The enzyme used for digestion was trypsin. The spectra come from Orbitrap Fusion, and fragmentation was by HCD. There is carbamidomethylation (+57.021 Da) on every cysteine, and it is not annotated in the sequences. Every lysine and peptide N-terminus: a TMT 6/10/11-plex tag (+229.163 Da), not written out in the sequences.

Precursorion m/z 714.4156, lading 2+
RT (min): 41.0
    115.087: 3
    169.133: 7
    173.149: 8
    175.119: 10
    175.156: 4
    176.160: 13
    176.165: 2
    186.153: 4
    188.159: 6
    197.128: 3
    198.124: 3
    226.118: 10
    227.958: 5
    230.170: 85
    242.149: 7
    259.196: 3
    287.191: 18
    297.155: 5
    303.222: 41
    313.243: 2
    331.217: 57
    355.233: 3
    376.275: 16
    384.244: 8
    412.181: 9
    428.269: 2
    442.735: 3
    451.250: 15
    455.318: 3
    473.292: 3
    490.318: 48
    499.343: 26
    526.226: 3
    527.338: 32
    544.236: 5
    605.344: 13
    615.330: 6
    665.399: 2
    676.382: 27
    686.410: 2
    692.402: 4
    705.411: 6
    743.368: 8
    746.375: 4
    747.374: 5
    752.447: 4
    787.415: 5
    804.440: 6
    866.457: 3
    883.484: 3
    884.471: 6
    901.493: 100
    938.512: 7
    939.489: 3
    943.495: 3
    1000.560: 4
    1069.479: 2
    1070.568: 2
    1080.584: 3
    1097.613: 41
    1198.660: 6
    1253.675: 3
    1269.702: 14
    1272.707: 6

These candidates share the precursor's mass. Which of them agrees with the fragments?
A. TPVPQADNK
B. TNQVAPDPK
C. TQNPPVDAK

Option A: TPVPQADNK. Matched b and y ions per candidate: 14 for A, 4 for B and 4 for C.

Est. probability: 0.99
Peak labels: 376.275 is y(1)+, 490.318 is y(2)+, 605.344 is y(3)+, 676.382 is y(4)+, 804.440 is y(5)+, 901.493 is y(6)+, 451.250 is y(6)++, 1000.560 is y(7)+, 1097.613 is y(8)+, 331.217 is b(1)+, 428.269 is b(2)+, 527.338 is b(3)+, 752.447 is b(5)+, 938.512 is b(7)+, 473.292 is y(2)-NH3+, 787.415 is y(5)-NH3+, 883.484 is y(6)-H2O+, 884.471 is y(6)-NH3+, 442.735 is y(6)-NH3++, 1080.584 is y(8)-NH3+, 303.222 is a(1)+, 499.343 is a(3)+, 705.411 is parent-H2O++, 169.133 is int(PV-CO), 197.128 is int(PV), 198.124 is int(PQ-CO), 226.118 is int(PQ), 297.155 is int(PQA), 412.181 is int(PQAD), 526.226 is int(PQADN), 230.170 is cleaved tag